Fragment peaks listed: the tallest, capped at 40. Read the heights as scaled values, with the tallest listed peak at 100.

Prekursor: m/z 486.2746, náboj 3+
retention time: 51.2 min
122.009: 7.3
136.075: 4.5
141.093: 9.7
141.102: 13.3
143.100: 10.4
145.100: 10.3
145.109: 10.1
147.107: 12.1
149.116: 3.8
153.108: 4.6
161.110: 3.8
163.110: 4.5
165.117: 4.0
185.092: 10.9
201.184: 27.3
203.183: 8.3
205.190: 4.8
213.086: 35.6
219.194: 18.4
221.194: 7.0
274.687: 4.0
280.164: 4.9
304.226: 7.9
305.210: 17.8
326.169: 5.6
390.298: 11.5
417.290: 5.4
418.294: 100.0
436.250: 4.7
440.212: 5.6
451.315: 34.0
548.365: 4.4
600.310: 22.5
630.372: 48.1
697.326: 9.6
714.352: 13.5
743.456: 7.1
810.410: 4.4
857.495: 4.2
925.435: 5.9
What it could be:
* [iTRAQ8plex]-LPDLNC[Methylthio]K[iTRAQ8plex] - confident
Mods: an iTRAQ 8-plex tag on the N-terminus, methylthio (MMTS) blocking on C6 and an iTRAQ 8-plex tag on K7
Elemental formula: C49[13C]14H109N15[15N]2O17S2
Precursor error: -1.3 ppm
Intensity explained: 63%
Bonds covered: 5 of 6
Neutral mass: 1455.802 Da
Order taken from the database: P2-D3
Interpreted peaks:
mz,ion
185.092,PD-CO internal
213.086,PD internal
305.210,whole tag
326.169,PDL internal
390.298,a1
418.294,b1
440.212,PDLN internal
451.315,y1
600.310,y2
630.372,b3
697.326,y3-NH3
714.352,y3
743.456,b4
810.410,y4-NH3
857.495,b5
925.435,y5-NH3

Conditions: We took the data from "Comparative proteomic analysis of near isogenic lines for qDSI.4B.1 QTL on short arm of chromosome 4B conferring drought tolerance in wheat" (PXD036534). This sample is of Triticum aestivum origin. Recorded for this sample: strain: near-isogenic line pair qDSI.4B.1-8; material: flag leaf; time: 7 days after anthesis; fraction: 8. Enzyme: trypsin. The spectra were recorded on Q Exactive HF.